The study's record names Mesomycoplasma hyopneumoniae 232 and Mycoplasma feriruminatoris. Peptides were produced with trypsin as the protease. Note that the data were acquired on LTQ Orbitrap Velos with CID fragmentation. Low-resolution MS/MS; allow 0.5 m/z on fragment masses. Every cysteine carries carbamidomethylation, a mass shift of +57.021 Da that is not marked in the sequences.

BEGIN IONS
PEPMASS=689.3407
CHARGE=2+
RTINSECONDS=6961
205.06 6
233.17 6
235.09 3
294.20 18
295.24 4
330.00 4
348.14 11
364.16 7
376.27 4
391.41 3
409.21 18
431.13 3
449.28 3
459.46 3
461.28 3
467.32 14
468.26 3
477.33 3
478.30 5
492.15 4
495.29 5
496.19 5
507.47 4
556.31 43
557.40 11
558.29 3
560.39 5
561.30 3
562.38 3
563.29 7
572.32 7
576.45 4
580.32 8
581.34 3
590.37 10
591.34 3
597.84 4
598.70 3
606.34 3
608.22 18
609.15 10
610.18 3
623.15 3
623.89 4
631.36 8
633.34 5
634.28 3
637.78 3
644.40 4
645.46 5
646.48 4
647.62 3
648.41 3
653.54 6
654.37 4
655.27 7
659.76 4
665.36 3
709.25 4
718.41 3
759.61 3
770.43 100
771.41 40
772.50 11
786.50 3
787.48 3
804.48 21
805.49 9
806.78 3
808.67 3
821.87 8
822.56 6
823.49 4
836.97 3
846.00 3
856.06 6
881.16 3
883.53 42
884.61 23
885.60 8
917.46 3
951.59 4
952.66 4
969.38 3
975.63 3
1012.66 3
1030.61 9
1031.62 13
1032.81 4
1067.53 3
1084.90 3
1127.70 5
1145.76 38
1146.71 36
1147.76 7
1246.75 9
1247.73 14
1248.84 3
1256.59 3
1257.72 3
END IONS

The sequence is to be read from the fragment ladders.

Precursor record: m/z 689.3407 | charge 2+ | neutral mass 1376.667 Da.

The y ladder begins at 19.018 (water plus a proton) and is read from the C-terminus:
y2 294.20: +275.18 = a gap consistent with C(+57.02) + D, or F + K/Q, or K/Q + M(+15.99)
y3 409.21: +115.01 = D
y4 556.31: +147.10 = F
y6 770.43: +214.12 = a gap consistent with D + V, or L/I + T
y7 883.53: +113.10 = L/I
y8 1030.61: +147.08 = F
y9 1145.76: +115.15 = D
y10 1246.75: +100.99 = T
Intact peptide (MH+) less the final y ion: 130.92 = M

b ladder, read from the N-terminal end, beginning with a proton (1.007):
b2 233.17: +232.16 = a gap consistent with M + T
b3 348.14: +114.97 = D
b4 495.29: +147.15 = F
b5 608.22: +112.93 = L/I
b6 709.25: +101.03 = T
b7 822.56: +113.31 = L/I

So far the sequence reads MTDFLTLFD[gap 275.18], with masses in place of the unread parts. L stands for leucine or isoleucine, which have the same mass.

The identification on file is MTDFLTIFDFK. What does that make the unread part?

275.18: FK, 275.163 by calculation
Total: 1376.669 Da calculated, 1376.667 Da from the precursor.

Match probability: 99%
Peak annotations: a2 = 205.06 | b2 = 233.17 | y2 = 294.20 | b3 = 348.14 | y3 = 409.21 | a4 = 467.32 | b4 = 495.29 | y4 = 556.31 | y4 13C = 557.40 | a5 = 580.32 | b5-H2O = 590.37 | b5-H2O 13C = 591.34 | b5 = 608.22 | b6 = 709.25 | y6 = 770.43 | y6 13C = 771.41 | b7-H2O = 804.48 | b7-H2O 13C = 805.49 | b7 = 822.56 | b7 13C = 823.49 | y7 = 883.53 | y7 13C = 884.61 | b8-H2O = 951.59 | y8-H2O = 1012.66 | y8 = 1030.61 | y9-H2O = 1127.70 | y9 = 1145.76 | y10 = 1246.75